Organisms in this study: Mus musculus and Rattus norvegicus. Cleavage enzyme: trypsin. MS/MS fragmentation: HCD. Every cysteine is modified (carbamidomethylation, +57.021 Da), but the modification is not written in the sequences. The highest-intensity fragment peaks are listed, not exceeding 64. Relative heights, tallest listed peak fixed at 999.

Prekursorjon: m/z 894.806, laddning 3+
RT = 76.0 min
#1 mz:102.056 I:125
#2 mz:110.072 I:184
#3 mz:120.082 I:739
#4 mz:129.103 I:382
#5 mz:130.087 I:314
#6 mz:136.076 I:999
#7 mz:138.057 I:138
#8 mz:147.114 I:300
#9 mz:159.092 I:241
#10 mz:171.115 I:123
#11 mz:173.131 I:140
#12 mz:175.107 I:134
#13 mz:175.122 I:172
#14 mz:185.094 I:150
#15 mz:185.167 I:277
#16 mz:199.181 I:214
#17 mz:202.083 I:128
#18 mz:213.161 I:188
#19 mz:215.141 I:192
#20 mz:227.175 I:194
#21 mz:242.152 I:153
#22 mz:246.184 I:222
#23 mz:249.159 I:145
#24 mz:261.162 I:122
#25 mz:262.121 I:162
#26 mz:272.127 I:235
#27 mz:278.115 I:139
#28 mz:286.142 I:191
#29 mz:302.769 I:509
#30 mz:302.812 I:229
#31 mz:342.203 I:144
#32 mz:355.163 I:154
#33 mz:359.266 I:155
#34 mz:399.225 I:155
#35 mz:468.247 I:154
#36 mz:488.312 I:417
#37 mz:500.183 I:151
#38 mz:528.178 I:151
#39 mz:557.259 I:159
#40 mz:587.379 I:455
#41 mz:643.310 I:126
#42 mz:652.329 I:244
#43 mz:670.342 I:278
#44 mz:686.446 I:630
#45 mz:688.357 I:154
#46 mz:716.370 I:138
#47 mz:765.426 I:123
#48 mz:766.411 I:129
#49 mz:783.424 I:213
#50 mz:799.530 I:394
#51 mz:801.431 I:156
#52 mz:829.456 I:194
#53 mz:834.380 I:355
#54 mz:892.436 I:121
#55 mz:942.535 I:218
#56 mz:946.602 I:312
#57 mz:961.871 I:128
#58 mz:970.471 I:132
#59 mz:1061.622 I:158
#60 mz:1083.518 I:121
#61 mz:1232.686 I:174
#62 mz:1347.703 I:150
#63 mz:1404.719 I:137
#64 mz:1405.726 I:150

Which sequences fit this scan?
TTSLDGLILYNSGDGNDFIVVELVK
Confidence: 99%

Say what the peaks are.
mz,ion
136.076,Y immonium
120.082,F immonium
686.446,y6
587.379,y5
488.312,y4
799.530,y7
129.103,y1-H2O
130.087,y1-NH3
946.602,y8
147.114,y1
670.342,b7-H2O
185.167,int IV-CO
272.127,b3-H2O
246.184,y2
199.181,int LI-CO
783.424,b8-H2O
227.175,int LI
286.142,int LDG
213.161,int IV
1232.686,y11
557.259,b6-H2O
1061.622,y9
801.431,b8
399.225,int LDGL
359.266,y3
688.357,b7
185.094,b2-H2O
1347.703,y12
1405.726,y13 iso1
342.203,int VEL
278.115,int YN
1404.719,y13
175.107,a2
202.083,int NS
102.056,E immonium
171.115,int GL
261.162,int FI

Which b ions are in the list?
b7 and b8.